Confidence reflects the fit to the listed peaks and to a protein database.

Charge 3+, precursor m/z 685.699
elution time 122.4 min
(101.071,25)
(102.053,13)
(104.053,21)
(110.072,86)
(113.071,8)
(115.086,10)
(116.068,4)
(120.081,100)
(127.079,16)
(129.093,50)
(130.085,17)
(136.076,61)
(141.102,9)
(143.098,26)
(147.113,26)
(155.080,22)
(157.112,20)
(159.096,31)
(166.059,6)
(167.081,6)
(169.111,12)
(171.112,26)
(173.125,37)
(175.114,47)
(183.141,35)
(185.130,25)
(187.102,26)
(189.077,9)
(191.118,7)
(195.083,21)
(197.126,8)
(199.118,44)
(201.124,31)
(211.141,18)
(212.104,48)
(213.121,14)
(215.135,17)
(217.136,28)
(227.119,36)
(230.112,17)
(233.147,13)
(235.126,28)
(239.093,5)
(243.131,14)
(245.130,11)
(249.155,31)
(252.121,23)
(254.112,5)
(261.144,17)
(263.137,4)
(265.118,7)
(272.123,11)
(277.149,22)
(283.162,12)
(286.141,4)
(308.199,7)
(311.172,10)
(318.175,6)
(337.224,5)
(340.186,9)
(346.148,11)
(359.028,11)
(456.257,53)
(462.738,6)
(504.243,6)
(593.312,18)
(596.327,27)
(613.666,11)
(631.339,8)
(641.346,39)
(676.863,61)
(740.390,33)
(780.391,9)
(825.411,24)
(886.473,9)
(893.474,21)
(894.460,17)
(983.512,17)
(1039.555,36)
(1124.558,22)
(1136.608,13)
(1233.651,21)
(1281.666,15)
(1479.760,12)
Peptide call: NPGPPIPTPLFVTMHPPSR (confidence 0.90)
Modifications: none
Elemental formula: C95H147N25O24S
Matched intensity: 27%
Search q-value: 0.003
Taxon: Gallus gallus
Observed mass: 2054.075 Da
Labelled peaks: 456.257 is y4; 593.312 is y5; 825.411 is y7; 462.738 is y8^2; 1281.666 is y11; 641.346 is y11^2; 1479.760 is y13; 740.390 is y13^2; 596.327 is y16^3; 212.104 is b2; 308.199 is internal PPI; 104.053 is imm(M); 110.072 is imm(H); 120.081 is imm(F)

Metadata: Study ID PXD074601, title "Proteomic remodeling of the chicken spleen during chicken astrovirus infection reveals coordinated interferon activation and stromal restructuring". The sample derives from Gallus gallus. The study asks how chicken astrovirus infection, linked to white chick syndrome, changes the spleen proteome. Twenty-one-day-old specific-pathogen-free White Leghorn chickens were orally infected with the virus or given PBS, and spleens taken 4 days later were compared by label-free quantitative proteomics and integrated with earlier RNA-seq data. Experimental condition: strain: specific-pathogen-free White Leghorn; material: spleen; time: 4 days post-infection. The protease used was trypsin. Data were collected on Q Exactive.